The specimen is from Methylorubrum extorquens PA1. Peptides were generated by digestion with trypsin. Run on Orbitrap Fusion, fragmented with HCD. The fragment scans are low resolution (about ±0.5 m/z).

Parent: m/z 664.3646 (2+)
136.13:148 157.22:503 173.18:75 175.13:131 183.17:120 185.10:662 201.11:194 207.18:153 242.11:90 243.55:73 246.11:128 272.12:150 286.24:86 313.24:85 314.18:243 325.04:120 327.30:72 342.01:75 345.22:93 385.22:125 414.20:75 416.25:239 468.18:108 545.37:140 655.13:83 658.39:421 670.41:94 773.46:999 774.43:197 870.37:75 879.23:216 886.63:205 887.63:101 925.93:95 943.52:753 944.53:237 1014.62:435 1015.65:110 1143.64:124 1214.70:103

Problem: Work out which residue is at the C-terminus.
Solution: The residue is arginine (R).

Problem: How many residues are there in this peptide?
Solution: Its length is 13 residues.

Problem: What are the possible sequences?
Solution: {"LAEAGIDIEAVAR": "almost certain, 99%"}

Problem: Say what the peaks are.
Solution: 157.22 (a2), 175.13 (y1), 185.10 (b2), 246.11 (y2), 286.24 (a3), 314.18 (b3), 327.30 (y3-18), 345.22 (y3), 385.22 (b4), 414.20 (a5), 416.25 (y4), 545.37 (y5), 658.39 (y6), 670.41 (b7), 773.46 (y7), 774.43 (y7 isotope), 886.63 (y8), 887.63 (y8 isotope), 943.52 (y9), 944.53 (y9 isotope), 1014.62 (y10), 1015.65 (y10 isotope), 1143.64 (y11), 1214.70 (y12)

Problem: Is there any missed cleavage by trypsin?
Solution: There are none.

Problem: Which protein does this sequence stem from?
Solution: Transaldolase (tal, A0AAX3WE21), residues 325 to 337.

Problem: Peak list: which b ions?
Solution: b2, b3, b4 and b7.